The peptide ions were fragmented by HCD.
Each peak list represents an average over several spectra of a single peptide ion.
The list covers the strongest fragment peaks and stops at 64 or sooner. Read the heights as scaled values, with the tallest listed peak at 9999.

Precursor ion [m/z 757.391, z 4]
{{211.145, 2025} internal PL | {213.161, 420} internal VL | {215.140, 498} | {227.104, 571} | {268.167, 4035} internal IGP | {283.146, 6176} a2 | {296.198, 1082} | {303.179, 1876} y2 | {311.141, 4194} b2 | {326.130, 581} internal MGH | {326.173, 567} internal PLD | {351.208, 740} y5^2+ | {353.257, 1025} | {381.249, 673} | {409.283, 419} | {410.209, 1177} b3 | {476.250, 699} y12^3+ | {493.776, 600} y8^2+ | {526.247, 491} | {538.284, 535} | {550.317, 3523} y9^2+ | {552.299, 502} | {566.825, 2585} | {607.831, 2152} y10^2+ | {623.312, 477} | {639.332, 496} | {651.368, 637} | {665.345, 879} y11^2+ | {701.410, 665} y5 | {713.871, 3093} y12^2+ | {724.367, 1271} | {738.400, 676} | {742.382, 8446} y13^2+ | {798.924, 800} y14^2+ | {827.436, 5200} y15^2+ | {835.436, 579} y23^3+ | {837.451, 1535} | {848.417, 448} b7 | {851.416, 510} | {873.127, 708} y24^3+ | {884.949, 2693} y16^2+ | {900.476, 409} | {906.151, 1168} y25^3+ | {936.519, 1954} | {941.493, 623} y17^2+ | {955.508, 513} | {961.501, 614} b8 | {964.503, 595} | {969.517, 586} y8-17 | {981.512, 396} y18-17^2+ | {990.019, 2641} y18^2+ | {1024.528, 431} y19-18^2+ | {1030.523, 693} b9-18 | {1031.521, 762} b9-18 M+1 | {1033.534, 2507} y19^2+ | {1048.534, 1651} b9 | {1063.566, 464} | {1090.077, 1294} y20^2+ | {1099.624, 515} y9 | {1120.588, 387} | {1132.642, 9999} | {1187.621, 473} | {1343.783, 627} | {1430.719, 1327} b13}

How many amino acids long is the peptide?
Length: 27 residues.

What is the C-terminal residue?
The residue is arginine (R).

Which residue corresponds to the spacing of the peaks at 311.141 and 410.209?
That is a gap of 99.068, so it matches valine (V) (residue mass 99.068).

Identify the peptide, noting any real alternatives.
- YFVLMGHLSPLDGIGPDDIGLDRLEQR: 0.99